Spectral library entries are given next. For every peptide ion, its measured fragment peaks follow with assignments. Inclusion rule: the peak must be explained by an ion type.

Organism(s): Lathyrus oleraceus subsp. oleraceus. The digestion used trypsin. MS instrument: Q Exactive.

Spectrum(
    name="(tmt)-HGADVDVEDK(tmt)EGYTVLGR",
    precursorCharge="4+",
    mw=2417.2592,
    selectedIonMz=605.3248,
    peaks=[
    (110.072,972,"imm. H"),
    (112.086,279,"imm. R-NH3"),
    (136.076,1113,"imm. Y"),
    (158.092,455,"y1-NH3+"),
    (173.128,247,"TV-CO internal"),
    (175.119,1549,"y1+"),
    (201.123,324,"TV internal"),
    (230.170,5029,"cleaved tag"),
    (232.141,233,"y2+"),
    (328.198,295,"y3-NH3+"),
    (339.234,301,"a1+"),
    (345.224,634,"y3+"),
    (367.230,2171,"b1+"),
    (424.251,2195,"b2+"),
    (444.294,644,"y4+"),
    (467.293,335,"a3+"),
    (487.308,323,"K(tmt)E internal"),
    (495.288,1859,"b3+"),
    (545.341,1001,"y5+"),
    (602.336,407,"EDK(tmt) internal"),
    (610.314,9999,"b4+"),
    (739.397,320,"y11-H2O++"),
    (765.426,717,"y7+"),
    (824.411,4687,"b6+"),
    (855.450,591,"y13++"),
    (894.467,359,"y8+"),
    (923.472,262,"b7+"),
    (1251.726,1612,"y9+"),
    (1366.751,1203,"y10+"),
    (1495.799,1918,"y11+"),
    (1594.860,1014,"y12+")
]
)
ID confidence: 0.99

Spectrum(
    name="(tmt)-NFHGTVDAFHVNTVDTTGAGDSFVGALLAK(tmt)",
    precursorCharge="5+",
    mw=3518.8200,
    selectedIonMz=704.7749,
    peaks=[
    (110.072,3313,"imm. H"),
    (120.081,6567,"imm. F"),
    (157.097,454,"VG internal"),
    (159.076,549,"GT internal"),
    (173.055,290,"GD internal"),
    (185.056,361,"DS-H2O internal"),
    (203.066,597,"DS internal"),
    (207.113,394,"SF-CO internal"),
    (217.083,286,"DT internal"),
    (228.134,282,"VGA internal"),
    (230.170,2527,"cleaved tag"),
    (235.110,289,"SF internal"),
    (242.077,679,"GDS-H2O internal"),
    (242.151,449,"GAL internal"),
    (244.093,330,"AGD internal"),
    (260.088,769,"GDS internal"),
    (301.114,525,"GAGD internal"),
    (344.213,610,"b1+"),
    (376.275,6235,"y1+"),
    (447.313,9999,"y2+"),
    (463.284,399,"a2+"),
    (491.281,1199,"b2+"),
    (491.750,329,"b7-H2O++"),
    (560.397,5908,"y3+"),
    (600.345,1131,"a3+"),
    (628.342,1567,"b3+"),
    (673.481,1649,"y4+"),
    (685.361,1051,"b4+"),
    (744.519,582,"y5+"),
    (768.398,822,"b5-H2O+"),
    (786.405,851,"b5+"),
    (801.539,2157,"y6+"),
    (857.483,245,"a6+"),
    (867.466,364,"b6-H2O+"),
    (885.483,646,"b6+"),
    (900.609,317,"y7+"),
    (942.465,300,"b15++"),
    (1000.506,3855,"b7+"),
    (1053.534,360,"b8-H2O+"),
    (1071.542,3786,"b8+"),
    (1136.053,381,"b20++"),
    (1190.616,1564,"a9+"),
    (1218.611,3881,"b9+"),
    (1327.673,1727,"a10+"),
    (1337.657,770,"b10-H2O+"),
    (1355.678,5351,"b10+"),
    (1454.734,2922,"b11+"),
    (1568.782,3842,"b12+"),
    (1651.818,7216,"b13-H2O+"),
    (1669.826,4567,"b13+"),
    (1750.885,3415,"b14-H2O+"),
    (1768.904,1481,"b14+"),
    (1865.904,2145,"b15-H2O+"),
    (1883.922,8852,"b15+"),
    (1966.958,3842,"b16-H2O+"),
    (1984.969,2368,"b16+"),
    (2068.007,1463,"b17-H2O+"),
    (2125.024,3571,"b18-H2O+"),
    (2143.050,1241,"b18+"),
    (2214.073,693,"b19+")
]
)
ID confidence: 0.99

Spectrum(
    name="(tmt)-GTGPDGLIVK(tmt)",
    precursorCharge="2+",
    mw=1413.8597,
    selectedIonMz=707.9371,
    peaks=[
    (230.170,9999,"cleaved tag"),
    (259.197,234,"a1+"),
    (270.108,304,"GPD internal"),
    (287.191,1026,"b1+"),
    (360.244,662,"a2+"),
    (376.275,4827,"y1+"),
    (388.240,1036,"b2+"),
    (445.261,922,"b3+"),
    (475.345,3103,"y2+"),
    (588.428,742,"y3+"),
    (657.340,3695,"b5+"),
    (714.363,1904,"b6+"),
    (758.534,1765,"y5+"),
    (799.454,1525,"a7+"),
    (827.445,1781,"b7+"),
    (940.532,1414,"b8+"),
    (1039.601,549,"b9+"),
    (1414.874,2958,"precursor+")
]
)
ID confidence: 0.99

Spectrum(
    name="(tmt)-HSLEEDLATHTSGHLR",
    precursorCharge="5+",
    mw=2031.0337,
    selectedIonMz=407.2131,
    peaks=[
    (110.072,9999,"imm. H"),
    (158.093,352,"y1-NH3+"),
    (173.128,651,"SL-CO internal"),
    (175.119,1496,"y1+"),
    (201.123,793,"SL internal"),
    (211.119,337,"TH-CO internal"),
    (218.629,380,"b2-H2O++"),
    (221.103,482,"TH-H2O internal"),
    (227.634,481,"b2++"),
    (229.118,387,"DL internal"),
    (230.170,3733,"cleaved tag"),
    (239.114,1388,"TH internal"),
    (251.151,353,"HL internal"),
    (282.119,281,"SGH internal"),
    (284.176,236,"b3++"),
    (288.203,987,"y2+"),
    (339.234,2778,"a1+"),
    (367.229,3540,"b1+"),
    (383.168,381,"HTSG internal"),
    (413.218,421,"b5++"),
    (425.261,318,"y3+"),
    (436.251,589,"b2-H2O+"),
    (454.262,2484,"b2+"),
    (454.740,235,"y8++"),
    (465.258,233,"y4-NH3+"),
    (482.283,660,"y4+"),
    (490.259,196,"y9++"),
    (539.348,1446,"a3+"),
    (549.335,303,"b3-H2O+"),
    (567.347,576,"b3+"),
    (569.315,1898,"y5+"),
    (652.350,293,"y6-H2O+"),
    (670.363,3161,"y6+"),
    (696.389,1631,"b4+"),
    (789.410,1455,"y7-H2O+"),
    (807.421,1822,"y7+"),
    (922.447,605,"b6-H2O+"),
    (940.458,2232,"b6+")
]
)
ID confidence: 0.99